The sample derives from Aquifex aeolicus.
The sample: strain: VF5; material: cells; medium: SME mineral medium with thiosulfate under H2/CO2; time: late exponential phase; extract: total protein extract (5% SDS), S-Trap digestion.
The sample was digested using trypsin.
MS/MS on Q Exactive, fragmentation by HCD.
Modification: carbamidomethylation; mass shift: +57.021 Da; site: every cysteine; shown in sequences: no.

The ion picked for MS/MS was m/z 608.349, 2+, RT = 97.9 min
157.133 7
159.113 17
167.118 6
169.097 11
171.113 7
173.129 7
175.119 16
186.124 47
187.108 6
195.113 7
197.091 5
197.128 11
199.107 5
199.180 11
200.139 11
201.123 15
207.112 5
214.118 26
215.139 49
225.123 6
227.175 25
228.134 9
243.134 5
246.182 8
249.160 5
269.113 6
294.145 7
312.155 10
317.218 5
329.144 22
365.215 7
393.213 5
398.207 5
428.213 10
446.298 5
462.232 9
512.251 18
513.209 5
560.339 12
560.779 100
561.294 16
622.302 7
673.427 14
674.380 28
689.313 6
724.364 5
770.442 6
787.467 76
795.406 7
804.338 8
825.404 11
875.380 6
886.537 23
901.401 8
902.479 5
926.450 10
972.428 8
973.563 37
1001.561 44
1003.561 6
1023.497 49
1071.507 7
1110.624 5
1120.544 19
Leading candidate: ELSVNLNTVVK (confidence 99%)
Mods: none
Elemental formula: C53H94N14O18
Intensity explained: 26%
Bond coverage: 7 of 10
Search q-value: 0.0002
Protein's organism: Aquifex aeolicus
Residues the ladder does not order: E1-L2, T8-V9, V10-K11
Matched peaks: 215.139 is a2, 225.123 is b2-H2O, 243.134 is b2, 246.182 is y2, 312.155 is b3-H2O, 446.298 is y4, 560.339 is y5, 673.427 is y6, 770.442 is y7-NH3, 787.467 is y7, 886.537 is y8, 973.563 is y9